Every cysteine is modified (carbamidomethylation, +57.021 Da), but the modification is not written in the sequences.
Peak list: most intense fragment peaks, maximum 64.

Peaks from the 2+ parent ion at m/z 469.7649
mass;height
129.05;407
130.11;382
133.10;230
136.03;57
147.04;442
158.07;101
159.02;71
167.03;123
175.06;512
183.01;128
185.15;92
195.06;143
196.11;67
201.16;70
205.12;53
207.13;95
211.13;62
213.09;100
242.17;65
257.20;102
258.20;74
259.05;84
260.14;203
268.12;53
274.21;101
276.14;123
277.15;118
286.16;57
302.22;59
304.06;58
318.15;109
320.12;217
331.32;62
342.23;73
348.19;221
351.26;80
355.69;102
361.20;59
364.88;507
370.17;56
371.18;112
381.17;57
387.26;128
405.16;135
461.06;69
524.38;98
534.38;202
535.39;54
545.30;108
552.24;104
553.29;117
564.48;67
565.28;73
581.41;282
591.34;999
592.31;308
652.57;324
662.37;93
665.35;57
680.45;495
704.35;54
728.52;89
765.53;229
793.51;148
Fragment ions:
y5+ 591.34
y1+ 175.06
y6++ 364.88
y5+ iso1 592.31
b3+ 348.19
a3+ 320.12
y4+ 534.38
b4+ 405.16
a2+ 183.01
y3+ 387.26
b5+ 552.24
y2-NH3+ 257.20
y1-NH3+ 158.07
y2+ 274.21
y6+ 728.52
b2+ 211.13
b6+ 665.35
y3-NH3+ 370.17
y4+ iso1 535.39
ID: [-17.0265]-QVHGFLVR - 99%
PTMs: cyclisation to pyroglutamate on the N-terminus
Elemental formula: C44H67N13O10
Theoretical neutral mass: 937.5134 Da
Error: +2.0 ppm
Bonds covered: 6 of 7
Source protein: Hexosyltransferase (B3GNT3, A0A8D0USZ1)
Location: 137-144
Residues the ladder does not order: Q1-V2

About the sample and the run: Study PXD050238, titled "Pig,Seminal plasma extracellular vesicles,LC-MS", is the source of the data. Material from Sus scrofa domesticus was analysed. Proteomics of seminal plasma extracellular vesicles from boars with extremely high or low sperm motility, to find protein biomarkers related to sperm motility. Twelve boars were studied, six per motility group. Experimental condition: strain: Yorkshire; material: seminal plasma extracellular vesicles; extract: ultracentrifugation-isolated vesicles, urea lysis, FASP trypsin digest. The protein sample was treated with trypsin for digestion. The instrument in this experiment was Orbitrap Fusion; ions were fragmented by HCD. MS2 resolution: low (0.5 m/z tolerance).